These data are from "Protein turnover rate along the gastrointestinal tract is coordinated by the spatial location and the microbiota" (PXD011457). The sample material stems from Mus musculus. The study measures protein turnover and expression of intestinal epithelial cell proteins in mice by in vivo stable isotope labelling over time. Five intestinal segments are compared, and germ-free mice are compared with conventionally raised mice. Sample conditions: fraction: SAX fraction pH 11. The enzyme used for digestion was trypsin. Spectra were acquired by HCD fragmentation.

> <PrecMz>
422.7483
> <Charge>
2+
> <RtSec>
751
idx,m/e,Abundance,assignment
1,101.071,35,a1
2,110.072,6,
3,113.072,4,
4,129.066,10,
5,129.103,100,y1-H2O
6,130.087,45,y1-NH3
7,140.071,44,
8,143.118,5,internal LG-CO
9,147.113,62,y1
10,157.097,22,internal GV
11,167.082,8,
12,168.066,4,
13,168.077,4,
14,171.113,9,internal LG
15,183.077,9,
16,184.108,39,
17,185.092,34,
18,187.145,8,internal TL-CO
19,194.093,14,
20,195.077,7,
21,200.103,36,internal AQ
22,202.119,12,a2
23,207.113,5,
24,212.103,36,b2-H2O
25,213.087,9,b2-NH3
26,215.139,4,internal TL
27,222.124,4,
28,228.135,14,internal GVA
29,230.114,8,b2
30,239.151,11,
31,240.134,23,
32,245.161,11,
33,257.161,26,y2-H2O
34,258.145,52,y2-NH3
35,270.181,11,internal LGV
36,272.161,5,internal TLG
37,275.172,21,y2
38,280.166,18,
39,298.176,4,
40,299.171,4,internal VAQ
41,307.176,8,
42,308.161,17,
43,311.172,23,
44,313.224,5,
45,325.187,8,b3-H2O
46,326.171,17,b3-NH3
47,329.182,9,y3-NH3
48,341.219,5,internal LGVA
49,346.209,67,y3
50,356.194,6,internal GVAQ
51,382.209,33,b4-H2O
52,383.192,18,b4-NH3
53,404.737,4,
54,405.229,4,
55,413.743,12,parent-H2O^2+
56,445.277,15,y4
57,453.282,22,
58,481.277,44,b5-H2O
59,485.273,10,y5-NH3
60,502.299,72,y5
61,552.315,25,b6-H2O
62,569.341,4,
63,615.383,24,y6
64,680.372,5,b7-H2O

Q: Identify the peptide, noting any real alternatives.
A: QTLGVAQK
ID confidence: secure, 99%
Other contenders: -

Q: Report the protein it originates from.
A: Mitochondrial adenyl nucleotide antiporter SLC25A24 (Slc25a24, Q8BMD8), residues 468 to 475.

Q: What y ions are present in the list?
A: y1, y2, y3, y4, y5 and y6.

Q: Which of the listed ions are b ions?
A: b2.

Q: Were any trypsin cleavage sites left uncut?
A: None.